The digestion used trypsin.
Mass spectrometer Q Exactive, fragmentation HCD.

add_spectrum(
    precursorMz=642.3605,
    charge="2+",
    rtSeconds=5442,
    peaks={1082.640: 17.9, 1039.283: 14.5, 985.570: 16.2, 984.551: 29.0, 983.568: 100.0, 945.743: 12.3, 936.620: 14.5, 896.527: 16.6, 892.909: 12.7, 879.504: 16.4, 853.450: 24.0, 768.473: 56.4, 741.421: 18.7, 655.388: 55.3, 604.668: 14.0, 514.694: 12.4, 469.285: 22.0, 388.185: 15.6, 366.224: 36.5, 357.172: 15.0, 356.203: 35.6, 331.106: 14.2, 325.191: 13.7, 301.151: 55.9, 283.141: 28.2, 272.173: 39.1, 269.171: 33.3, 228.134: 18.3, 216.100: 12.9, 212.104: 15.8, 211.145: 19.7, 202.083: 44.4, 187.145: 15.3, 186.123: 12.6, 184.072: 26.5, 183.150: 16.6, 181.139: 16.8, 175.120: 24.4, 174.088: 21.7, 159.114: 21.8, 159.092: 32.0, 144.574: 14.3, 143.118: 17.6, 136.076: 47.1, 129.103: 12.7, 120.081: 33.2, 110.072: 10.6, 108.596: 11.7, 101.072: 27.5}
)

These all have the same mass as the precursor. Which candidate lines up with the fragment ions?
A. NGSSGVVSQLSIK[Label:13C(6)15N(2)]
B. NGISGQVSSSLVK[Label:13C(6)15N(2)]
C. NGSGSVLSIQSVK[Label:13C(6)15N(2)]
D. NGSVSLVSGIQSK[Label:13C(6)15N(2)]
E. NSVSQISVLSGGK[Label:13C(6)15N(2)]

Choice E, NSVSQISVLSGGK[Label:13C(6)15N(2)].

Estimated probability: 90%
Peak annotations: 269.171 -> y3, 356.203 -> y4, 469.285 -> y5, 655.388 -> y7, 768.473 -> y8, 896.527 -> y9, 983.568 -> y10, 1082.640 -> y11, 202.083 -> b2, 301.151 -> b3, 388.185 -> b4, 879.504 -> y9-NH3, 184.072 -> b2-H2O, 283.141 -> b3-H2O, 174.088 -> a2, 216.100 -> int. SQ, 101.072 -> imm. Q